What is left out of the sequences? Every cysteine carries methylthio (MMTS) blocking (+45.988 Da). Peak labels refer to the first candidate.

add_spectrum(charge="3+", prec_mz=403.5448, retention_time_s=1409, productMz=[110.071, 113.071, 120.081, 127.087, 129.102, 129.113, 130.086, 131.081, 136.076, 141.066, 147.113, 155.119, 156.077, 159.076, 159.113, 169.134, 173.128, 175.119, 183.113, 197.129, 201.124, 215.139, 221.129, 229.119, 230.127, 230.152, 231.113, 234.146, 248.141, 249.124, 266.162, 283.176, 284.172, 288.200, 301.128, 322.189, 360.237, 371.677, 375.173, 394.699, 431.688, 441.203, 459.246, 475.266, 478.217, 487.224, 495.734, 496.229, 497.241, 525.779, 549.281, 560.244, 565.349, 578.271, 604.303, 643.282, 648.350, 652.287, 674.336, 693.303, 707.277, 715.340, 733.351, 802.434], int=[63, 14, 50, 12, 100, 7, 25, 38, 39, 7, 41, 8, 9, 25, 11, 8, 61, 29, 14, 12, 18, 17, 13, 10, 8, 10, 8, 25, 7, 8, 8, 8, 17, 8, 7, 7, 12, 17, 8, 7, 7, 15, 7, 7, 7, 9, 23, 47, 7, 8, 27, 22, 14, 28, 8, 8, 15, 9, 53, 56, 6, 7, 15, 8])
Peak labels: 147.113 y_1 +K; 234.146 y_2 +S; 478.217 y_4 +ED; 674.336 y_6 +PV; 802.434 y_7 +K; 525.779 y_9^2 +FT; 159.076 b_2 +GT; 129.102 y_1-H2O; 130.086 y_1-NH3; 141.066 b_2-H2O; 131.081 a_2; 441.203 internal PVED; 120.081 immonium F
ID: GTFTKPVEDSK
ID confidence: 99%
Modifications: none
Elemental formula: C53H85N13O19
Error: +3.4 ppm
Explained intensity: 33%
Protein match: NADH:ubiquinone oxidoreductase subunit V3 (Ndufv3, G3V644)
Position in protein: 221-231
Precursor neutral mass: 1207.613 Da

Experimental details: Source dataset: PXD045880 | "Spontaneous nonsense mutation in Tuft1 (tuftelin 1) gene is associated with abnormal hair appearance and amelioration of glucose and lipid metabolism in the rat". Sample source (organism): Rattus norvegicus. Liver powder solubilised in 1% SDS, reduced with TCEP, alkylated with MMTS, SP4 cleanup, Lys-C/trypsin digestion, C18 desalting; 50 cm C18 nanoLC, 120 min gradient, Orbitrap Exploris 480 DDA with FAIMS (-40/-60 V). Sample details: strain: BXH6 recombinant inbred; material: liver; genotype: wild type. The protein sample was treated with trypsin for digestion. Instrument: Orbitrap Exploris 480; fragmentation: HCD.